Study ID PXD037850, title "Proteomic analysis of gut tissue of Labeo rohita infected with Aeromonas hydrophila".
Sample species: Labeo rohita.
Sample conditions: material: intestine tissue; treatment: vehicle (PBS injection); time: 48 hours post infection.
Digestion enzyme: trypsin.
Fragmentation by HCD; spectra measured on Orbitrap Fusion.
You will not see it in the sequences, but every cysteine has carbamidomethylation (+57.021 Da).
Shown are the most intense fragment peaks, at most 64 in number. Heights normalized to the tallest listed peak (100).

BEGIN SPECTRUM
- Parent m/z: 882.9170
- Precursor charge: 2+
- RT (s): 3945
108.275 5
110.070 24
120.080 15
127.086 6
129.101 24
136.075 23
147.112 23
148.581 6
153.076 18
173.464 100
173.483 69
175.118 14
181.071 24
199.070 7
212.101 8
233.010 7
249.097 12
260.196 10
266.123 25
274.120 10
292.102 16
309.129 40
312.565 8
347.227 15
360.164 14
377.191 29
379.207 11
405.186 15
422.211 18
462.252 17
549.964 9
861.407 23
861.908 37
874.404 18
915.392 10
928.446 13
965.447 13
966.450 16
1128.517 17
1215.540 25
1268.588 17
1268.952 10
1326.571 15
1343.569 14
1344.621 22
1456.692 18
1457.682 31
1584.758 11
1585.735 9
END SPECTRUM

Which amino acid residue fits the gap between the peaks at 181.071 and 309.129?
The step is 128.058; glutamine (Q) has residue mass 128.059 and matches it.

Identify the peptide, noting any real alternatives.
1. [Carbamyl]-HQIQSYTCEIDSLK	85%
2. something unlisted	15%

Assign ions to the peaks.
147.112 -> y1+ | 260.196 -> y2+ | 347.227 -> y3+ | 462.252 -> y4+ | 965.447 -> y8+ | 1128.517 -> y9+ | 1215.540 -> y10+ | 1456.692 -> y12+ | 1584.758 -> y13+ | 181.071 -> b1+ | 309.129 -> b2+ | 422.211 -> b3+ | 129.101 -> y1-H2O+ | 1326.571 -> y11-NH3+ | 292.102 -> b2-NH3+ | 405.186 -> b3-NH3+ | 153.076 -> a1+ | 874.404 -> precursor-NH3++ | 110.070 -> immonium H | 136.075 -> immonium Y